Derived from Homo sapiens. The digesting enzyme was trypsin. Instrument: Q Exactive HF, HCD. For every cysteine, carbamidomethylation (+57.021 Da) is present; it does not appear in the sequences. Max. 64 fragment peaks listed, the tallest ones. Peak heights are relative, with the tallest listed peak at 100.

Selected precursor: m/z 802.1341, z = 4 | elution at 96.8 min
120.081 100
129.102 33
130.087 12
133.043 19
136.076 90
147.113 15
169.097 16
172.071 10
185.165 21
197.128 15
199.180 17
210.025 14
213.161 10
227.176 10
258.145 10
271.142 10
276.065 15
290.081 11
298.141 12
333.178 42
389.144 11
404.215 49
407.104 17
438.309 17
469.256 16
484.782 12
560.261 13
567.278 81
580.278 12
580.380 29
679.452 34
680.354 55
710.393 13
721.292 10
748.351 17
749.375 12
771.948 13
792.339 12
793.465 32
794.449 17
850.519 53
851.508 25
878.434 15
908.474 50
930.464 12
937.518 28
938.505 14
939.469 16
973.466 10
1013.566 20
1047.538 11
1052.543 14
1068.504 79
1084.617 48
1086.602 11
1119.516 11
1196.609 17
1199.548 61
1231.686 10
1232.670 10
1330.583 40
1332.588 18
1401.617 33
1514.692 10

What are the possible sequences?
KPVIAAVNGYAFGGGCELAMMCDIIYAGEK
Match confidence: high

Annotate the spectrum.
120.081	imm F
129.102	y1-H2O
130.087	y1-NH3
133.043	imm C(cam)
136.076	imm Y
147.113	y1
172.071	internal NG
185.165	internal VI-CO
197.128	internal PV
199.180	internal II-CO
213.161	internal VI
227.176	internal II
258.145	y2-H2O
271.142	internal VNG
276.065	internal CD
290.081	internal CE
333.178	y3
404.215	y4
407.104	internal MCD
438.309	b4
567.278	y5
580.380	b6
679.452	b7
680.354	y6
850.519	b9
908.474	y8
1068.504	y9
1084.617	b11
1199.548	y10
1231.686	b12
1330.583	y11
1401.617	y12
1514.692	y13
Another precursor seems to contribute: HVEDVPAFQALGSLNDLQFFR [z=3] - y3 469.256, b5 580.278, y7 939.469, y10 1196.609